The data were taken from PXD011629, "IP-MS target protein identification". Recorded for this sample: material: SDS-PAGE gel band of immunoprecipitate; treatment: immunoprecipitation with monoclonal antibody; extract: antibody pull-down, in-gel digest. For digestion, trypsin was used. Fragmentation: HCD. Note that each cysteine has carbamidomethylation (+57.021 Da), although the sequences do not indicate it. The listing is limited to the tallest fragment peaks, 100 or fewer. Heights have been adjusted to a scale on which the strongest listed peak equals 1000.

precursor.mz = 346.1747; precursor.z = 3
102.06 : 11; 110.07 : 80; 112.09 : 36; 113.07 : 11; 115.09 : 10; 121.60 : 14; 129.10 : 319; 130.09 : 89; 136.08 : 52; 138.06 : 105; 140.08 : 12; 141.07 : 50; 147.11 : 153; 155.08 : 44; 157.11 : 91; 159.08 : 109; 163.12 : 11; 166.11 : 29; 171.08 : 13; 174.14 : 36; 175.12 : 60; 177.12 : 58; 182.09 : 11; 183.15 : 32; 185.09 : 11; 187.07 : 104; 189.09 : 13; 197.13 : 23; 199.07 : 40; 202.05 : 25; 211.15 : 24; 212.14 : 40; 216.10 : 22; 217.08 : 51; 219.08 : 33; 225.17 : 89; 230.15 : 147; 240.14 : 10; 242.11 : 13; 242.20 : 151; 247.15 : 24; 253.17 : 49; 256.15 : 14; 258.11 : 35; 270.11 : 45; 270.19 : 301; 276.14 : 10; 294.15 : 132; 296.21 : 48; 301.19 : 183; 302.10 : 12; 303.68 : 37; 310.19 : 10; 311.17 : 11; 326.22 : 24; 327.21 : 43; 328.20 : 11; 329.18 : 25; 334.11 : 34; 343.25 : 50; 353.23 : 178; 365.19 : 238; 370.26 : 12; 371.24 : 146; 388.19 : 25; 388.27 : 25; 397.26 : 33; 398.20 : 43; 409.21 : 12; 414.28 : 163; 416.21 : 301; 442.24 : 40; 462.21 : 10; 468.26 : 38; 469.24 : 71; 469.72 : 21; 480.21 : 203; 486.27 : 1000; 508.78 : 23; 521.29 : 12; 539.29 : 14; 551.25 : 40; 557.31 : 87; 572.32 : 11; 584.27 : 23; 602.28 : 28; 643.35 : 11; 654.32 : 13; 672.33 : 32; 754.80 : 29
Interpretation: RLTDADAM(+15.99)K
Probability correct: 99%
Runners-up: none in contention
Chemical formula: C41H73N13O16S
Calculated monoisotopic mass: 1035.5019 Da
Precursor mass error: +0.4 ppm
Matched intensity: 73%
Neutral mass: 1035.502 Da
Marked peaks: b4 = 486.27, y1-H2O = 129.10, b2 = 270.19, y4-CH4SO = 416.21, y3 = 365.19, y4 = 480.21, y3-CH4SO = 301.19, b3-H2O = 353.23, y1 = 147.11, a2 = 242.20, y2-CH4SO = 230.15, b3 = 371.24, y2 = 294.15, internal-DA-CO = 159.08, internal-DA = 187.07, y1-NH3 = 130.09, b5 = 557.31, b4-NH3 = 469.24, b3-H2O++ = 177.12, internal-TD = 217.08, a3 = 343.25, b2-NH3 = 253.17, y5 = 551.25, internal-TD-H2O = 199.07, b4-H2O = 468.26, imm. R-NH3 = 112.09, internal-ADA = 258.11, internal-DAM(+15.99) = 334.11, internal-AM(+15.99) = 219.08, b6 = 672.33, y6-CH4SO = 602.28, b5-H2O = 539.29, internal-TD-CO = 189.09, b6-H2O = 654.32, internal-DAD = 302.10, y4-H2O = 462.21, y2-H2O = 276.14